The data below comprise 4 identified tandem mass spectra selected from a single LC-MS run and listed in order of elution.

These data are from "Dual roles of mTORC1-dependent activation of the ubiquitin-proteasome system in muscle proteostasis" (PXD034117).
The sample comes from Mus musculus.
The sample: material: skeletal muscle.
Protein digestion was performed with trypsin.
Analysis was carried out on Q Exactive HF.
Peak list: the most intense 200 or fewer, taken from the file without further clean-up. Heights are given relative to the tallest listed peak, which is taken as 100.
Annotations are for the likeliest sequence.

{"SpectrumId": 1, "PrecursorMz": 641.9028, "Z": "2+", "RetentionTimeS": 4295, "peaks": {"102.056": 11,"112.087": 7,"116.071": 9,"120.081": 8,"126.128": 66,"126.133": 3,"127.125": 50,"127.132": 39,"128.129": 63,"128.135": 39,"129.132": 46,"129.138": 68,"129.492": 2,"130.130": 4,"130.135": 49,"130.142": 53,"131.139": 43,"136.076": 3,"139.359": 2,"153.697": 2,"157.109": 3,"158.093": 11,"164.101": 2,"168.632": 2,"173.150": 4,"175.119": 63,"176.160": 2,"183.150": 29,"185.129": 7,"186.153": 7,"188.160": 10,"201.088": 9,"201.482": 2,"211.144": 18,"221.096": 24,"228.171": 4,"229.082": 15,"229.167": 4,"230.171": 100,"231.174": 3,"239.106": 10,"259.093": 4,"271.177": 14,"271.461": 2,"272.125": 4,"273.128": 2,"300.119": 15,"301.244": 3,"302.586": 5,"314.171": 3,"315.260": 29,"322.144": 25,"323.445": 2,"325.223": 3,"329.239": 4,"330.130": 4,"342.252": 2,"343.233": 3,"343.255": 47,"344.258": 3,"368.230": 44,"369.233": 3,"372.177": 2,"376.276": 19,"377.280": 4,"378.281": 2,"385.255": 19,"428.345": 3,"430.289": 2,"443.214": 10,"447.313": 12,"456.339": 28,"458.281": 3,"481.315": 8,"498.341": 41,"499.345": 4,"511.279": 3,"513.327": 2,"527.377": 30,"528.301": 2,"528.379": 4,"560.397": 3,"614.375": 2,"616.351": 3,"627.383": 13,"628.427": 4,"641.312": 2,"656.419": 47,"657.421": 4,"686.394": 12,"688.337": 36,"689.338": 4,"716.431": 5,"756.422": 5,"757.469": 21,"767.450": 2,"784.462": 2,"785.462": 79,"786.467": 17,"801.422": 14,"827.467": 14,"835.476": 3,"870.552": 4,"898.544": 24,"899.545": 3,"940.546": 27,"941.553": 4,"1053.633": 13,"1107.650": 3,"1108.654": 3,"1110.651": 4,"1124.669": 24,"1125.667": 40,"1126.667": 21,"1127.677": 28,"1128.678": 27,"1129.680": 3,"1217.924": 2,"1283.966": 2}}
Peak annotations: y1 = 175.119 | y3 = 385.255 | y4 = 498.341 | y5 = 627.383 | y6 = 756.422 | y7 = 827.467 | y8 = 940.546 | b1 = 343.255 | b2 = 456.339 | b3 = 527.377 | b4 = 656.419 | b5 = 785.462 | b6 = 898.544 | y1-H2O = 157.109 | y1-NH3 = 158.093 | y2-NH3 = 271.177 | y3-NH3 = 368.230 | y4-NH3 = 481.315 | b5-H2O = 767.450 | a1 = 315.260 | a2 = 428.345 | a4 = 628.427 | a5 = 757.469 | a6 = 870.552 | int LP-CO = 183.150 | int LA = 185.129 | int AE = 201.088 | int LP = 211.144 | int EE = 259.093 | int LAE = 314.171 | int AEE = 330.130 | int EEL = 372.177 | int LAEE = 443.214 | immonium E = 102.056 | immonium R-NH3 = 112.087 | cleaved tag = 230.171 | reporter = 126.128 | reporter = 126.133 | reporter = 127.125 | reporter = 127.132 | reporter = 128.129 | reporter = 128.135 | reporter = 129.132 | reporter = 129.138 | reporter = 130.130 | reporter = 130.135 | reporter = 130.142 | reporter = 131.139 | cleaved tag isotope = 231.174 | b1 isotope = 344.258 | y3-NH3 isotope = 369.233 | y4 isotope = 499.345 | b3 isotope = 528.379 | b4 isotope = 657.421 | b5 isotope = 786.467 | b6 isotope = 899.545 | y8 isotope = 941.553
Peptide: (tmt)-LLAEELPLR (confident)
Matched intensity: 74%; Bond coverage: 7 of 8; Order not shown by the fragments: P7-L8

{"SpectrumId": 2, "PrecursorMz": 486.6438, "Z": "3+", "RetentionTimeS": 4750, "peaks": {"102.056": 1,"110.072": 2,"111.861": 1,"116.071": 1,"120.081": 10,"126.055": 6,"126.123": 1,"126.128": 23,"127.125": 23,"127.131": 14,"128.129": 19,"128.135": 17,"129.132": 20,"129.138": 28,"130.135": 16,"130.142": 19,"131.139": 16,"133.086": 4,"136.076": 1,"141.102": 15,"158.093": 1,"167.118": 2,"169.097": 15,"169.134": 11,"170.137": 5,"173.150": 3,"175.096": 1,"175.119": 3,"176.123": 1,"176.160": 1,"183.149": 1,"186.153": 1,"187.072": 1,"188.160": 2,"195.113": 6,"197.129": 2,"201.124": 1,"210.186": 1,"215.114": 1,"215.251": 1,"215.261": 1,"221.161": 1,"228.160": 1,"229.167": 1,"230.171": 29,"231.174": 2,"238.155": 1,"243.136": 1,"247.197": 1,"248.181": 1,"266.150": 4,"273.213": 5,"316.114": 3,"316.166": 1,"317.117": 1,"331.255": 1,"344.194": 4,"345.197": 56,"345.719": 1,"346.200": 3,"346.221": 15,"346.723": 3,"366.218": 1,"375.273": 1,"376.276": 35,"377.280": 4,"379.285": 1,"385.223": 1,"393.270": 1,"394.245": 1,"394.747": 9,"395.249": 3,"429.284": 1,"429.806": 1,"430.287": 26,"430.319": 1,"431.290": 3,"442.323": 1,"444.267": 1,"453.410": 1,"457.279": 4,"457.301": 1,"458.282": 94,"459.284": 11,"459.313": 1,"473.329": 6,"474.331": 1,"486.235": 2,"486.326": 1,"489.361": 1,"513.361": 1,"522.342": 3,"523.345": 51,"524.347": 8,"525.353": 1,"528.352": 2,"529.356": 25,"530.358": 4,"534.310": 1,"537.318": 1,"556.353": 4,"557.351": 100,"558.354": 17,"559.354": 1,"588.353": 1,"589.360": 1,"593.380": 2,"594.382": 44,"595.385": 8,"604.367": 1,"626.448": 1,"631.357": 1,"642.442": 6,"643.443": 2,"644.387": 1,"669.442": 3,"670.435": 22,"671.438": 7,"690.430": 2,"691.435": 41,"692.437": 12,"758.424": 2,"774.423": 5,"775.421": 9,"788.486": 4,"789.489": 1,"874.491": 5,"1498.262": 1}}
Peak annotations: y1 = 376.276 | y2 = 523.345 | y3 = 594.382 | y4 = 691.435 | y4²⁺ = 346.221 | y5 = 788.486 | y5²⁺ = 394.747 | b1 = 345.197 | b2 = 458.282 | b3 = 557.351 | b4 = 670.435 | a2 = 430.287 | a3 = 529.356 | a4 = 642.442 | int PA-CO = 141.102 | int PP-CO = 167.118 | int PA = 169.097 | int PP = 195.113 | int PPA = 266.150 | int PAF = 316.166 | immonium F = 120.081 | cleaved tag = 230.171 | reporter = 126.123 | reporter = 126.128 | reporter = 127.125 | reporter = 127.131 | reporter = 128.129 | reporter = 128.135 | reporter = 129.132 | reporter = 129.138 | reporter = 130.135 | reporter = 130.142 | reporter = 131.139 | cleaved tag isotope = 231.174 | b1 isotope = 346.200 | y4²⁺ isotope = 346.723 | y1 isotope = 377.280 | y5²⁺ isotope = 395.249 | a2 isotope = 431.290 | b2 isotope = 459.284 | y2 isotope = 524.347 | y2 2nd isotope = 525.353 | a3 isotope = 530.358 | b3 isotope = 558.354 | b3 2nd isotope = 559.354 | y3 isotope = 595.385 | a4 isotope = 643.443 | b4 isotope = 671.438 | y4 isotope = 692.437 | y5 isotope = 789.489
Peptide: (tmt)-DLVIPPAFK(tmt) (confident)
Matched intensity: 86%; Bond coverage: 8 of 8; Order not shown by the fragments: none

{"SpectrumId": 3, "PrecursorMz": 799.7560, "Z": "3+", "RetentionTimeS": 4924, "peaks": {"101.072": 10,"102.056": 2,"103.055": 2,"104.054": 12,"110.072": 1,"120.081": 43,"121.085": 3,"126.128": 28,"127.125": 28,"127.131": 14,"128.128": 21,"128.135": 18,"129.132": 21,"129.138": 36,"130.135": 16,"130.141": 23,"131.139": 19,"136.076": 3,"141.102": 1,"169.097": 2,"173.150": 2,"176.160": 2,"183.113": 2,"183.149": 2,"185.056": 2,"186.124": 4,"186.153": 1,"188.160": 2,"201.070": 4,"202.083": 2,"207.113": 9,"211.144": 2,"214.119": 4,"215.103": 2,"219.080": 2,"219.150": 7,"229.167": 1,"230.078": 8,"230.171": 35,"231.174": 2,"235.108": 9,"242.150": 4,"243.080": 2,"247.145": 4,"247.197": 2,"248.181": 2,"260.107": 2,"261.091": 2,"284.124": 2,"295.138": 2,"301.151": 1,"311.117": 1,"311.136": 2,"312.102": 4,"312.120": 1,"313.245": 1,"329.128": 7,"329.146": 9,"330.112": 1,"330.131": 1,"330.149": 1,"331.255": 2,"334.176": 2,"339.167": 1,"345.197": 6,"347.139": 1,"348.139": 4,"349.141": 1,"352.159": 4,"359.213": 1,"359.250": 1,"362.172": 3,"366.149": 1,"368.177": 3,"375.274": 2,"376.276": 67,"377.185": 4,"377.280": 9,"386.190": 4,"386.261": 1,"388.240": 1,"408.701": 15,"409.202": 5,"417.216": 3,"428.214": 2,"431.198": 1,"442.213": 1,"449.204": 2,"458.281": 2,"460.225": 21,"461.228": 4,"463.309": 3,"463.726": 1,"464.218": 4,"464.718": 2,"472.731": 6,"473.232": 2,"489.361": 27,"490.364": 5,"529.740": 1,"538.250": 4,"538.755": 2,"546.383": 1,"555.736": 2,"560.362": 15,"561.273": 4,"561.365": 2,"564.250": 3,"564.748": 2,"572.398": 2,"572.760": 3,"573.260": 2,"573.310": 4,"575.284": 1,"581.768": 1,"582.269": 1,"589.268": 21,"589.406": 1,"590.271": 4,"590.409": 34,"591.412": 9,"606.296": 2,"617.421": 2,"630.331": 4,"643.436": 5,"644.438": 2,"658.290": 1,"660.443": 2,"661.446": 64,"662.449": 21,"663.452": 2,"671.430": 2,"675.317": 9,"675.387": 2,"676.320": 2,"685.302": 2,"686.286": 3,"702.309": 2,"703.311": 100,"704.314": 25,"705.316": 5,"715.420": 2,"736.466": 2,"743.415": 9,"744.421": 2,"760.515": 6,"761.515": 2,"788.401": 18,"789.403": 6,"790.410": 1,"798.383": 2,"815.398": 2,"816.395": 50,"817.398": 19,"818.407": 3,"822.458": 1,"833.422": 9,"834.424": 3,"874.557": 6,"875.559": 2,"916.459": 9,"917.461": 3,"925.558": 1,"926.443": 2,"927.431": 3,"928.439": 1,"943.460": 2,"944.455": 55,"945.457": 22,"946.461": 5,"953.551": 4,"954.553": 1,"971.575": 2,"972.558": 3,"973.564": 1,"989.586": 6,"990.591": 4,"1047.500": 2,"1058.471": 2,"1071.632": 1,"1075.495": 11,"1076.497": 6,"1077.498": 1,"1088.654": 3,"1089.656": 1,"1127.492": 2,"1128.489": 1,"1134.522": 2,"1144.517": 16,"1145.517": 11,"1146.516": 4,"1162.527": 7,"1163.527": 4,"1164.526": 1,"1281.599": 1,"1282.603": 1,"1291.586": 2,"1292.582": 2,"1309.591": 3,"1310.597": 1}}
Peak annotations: y1 = 376.276 | y2 = 489.361 | y3 = 590.409 | y4 = 661.446 | y5 = 760.515 | y6 = 874.557 | y7 = 989.586 | y8 = 1088.654 | b1 = 345.197 | b2 = 460.225 | b3 = 589.268 | b4 = 703.311 | b5 = 816.395 | b6 = 944.455 | b7 = 1075.495 | b8 = 1162.527 | b9 = 1309.591 | y1-NH3 = 359.250 | y3-H2O = 572.398 | y4-H2O = 643.436 | y7-H2O = 971.575 | y7-NH3 = 972.558 | y8-NH3 = 1071.632 | b2-H2O = 442.213 | b4-H2O = 685.302 | b4-NH3 = 686.286 | b6-H2O = 926.443 | b6-NH3 = 927.431 | b7-NH3 = 1058.471 | b8-H2O = 1144.517 | b9-H2O = 1291.586 | a3 = 561.273 | a4 = 675.317 | a5 = 788.401 | a6 = 916.459 | a7 = 1047.500 | a9 = 1281.599 | int NV-CO = 186.124 | int MS-H2O = 201.070 | int DN-CO = 202.083 | int SF-CO = 207.113 | int NV = 214.119 | int VD = 215.103 | int MS = 219.080 | int FV-CO = 219.150 | int DN = 230.078 | int SF = 235.108 | int LQ = 242.150 | int FV = 247.145 | int QM = 260.107 | int QMS-H2O = 329.128 | int VDN = 329.146 | int SFV = 334.176 | int QMS = 347.139 | int MSF-H2O = 348.139 | int FVD = 362.172 | int MSF = 366.149 | int VDNV = 428.214 | int SFVD = 449.204 | immonium Q = 101.072 | immonium E = 102.056 | immonium M = 104.054 | immonium F = 120.081 | cleaved tag = 230.171 | reporter = 126.128 | reporter = 127.125 | reporter = 127.131 | reporter = 128.128 | reporter = 128.135 | reporter = 129.132 | reporter = 129.138 | reporter = 130.135 | reporter = 130.141 | reporter = 131.139 | immonium F isotope = 121.085 | cleaved tag isotope = 231.174 | int QMS-H2O isotope = 330.131 | int VDN isotope = 330.149 | int MSF-H2O isotope = 349.141 | y1 isotope = 377.280 | b2 isotope = 461.228 | y2 isotope = 490.364 | b3 isotope = 590.271 | y3 isotope = 591.412 | y4-H2O isotope = 644.438 | y4 isotope = 662.449 | y4 2nd isotope = 663.452 | a4 isotope = 676.320 | b4 isotope = 704.314 | b4 2nd isotope = 705.316 | y5 isotope = 761.515 | a5 isotope = 789.403 | a5 2nd isotope = 790.410 | b5 isotope = 817.398 | b5 2nd isotope = 818.407 | y6 isotope = 875.559 | a6 isotope = 917.461 | b6-NH3 isotope = 928.439 | b6 isotope = 945.457 | b6 2nd isotope = 946.461 | y7-NH3 isotope = 973.564 | y7 isotope = 990.591 | b7 isotope = 1076.497 | b7 2nd isotope = 1077.498 | y8 isotope = 1089.656 | b8-H2O isotope = 1145.517 | b8-H2O 2nd isotope = 1146.516 | b8 isotope = 1163.527 | b8 2nd isotope = 1164.526 | a9 isotope = 1282.603 | b9-H2O isotope = 1292.582 | b9 isotope = 1310.597
Peptide: (tmt)-DDENLQMSFVDNVATLK(tmt) (confident)
Matched intensity: 84%; Bond coverage: 16 of 16; Order not shown by the fragments: none

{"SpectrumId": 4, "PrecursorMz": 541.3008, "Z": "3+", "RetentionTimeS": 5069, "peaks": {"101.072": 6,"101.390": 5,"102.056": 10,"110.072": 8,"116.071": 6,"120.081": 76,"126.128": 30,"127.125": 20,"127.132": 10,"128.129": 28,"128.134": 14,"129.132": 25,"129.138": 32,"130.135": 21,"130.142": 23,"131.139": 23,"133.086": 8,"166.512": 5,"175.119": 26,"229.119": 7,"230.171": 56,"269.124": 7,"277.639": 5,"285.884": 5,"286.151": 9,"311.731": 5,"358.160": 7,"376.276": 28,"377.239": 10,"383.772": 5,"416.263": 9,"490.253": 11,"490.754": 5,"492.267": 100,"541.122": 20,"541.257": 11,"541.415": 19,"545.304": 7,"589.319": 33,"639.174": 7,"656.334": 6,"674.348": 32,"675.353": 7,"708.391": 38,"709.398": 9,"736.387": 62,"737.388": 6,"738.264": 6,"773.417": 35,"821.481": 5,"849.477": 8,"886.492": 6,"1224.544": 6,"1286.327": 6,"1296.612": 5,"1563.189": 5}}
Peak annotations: y1 = 175.119 | y3 = 416.263 | y4 = 545.304 | y5 = 674.348 | y6 = 773.417 | y7 = 886.492 | b1 = 377.239 | b2 = 492.267 | b3 = 589.319 | b4 = 736.387 | b5 = 849.477 | y2-NH3 = 286.151 | y5-H2O = 656.334 | a4 = 708.391 | a5 = 821.481 | int VE = 229.119 | int VEE = 358.160 | immonium Q = 101.072 | immonium E = 102.056 | immonium F = 120.081 | cleaved tag = 230.171 | reporter = 126.128 | reporter = 127.125 | reporter = 127.132 | reporter = 128.129 | reporter = 128.134 | reporter = 129.132 | reporter = 129.138 | reporter = 130.135 | reporter = 130.142 | reporter = 131.139 | y5 isotope = 675.353 | a4 isotope = 709.398 | b4 isotope = 737.388
Peptide: (tmt)-FDPFIVEEIQR (confident)
Matched intensity: 81%; Bond coverage: 9 of 10; Order not shown by the fragments: I9-Q10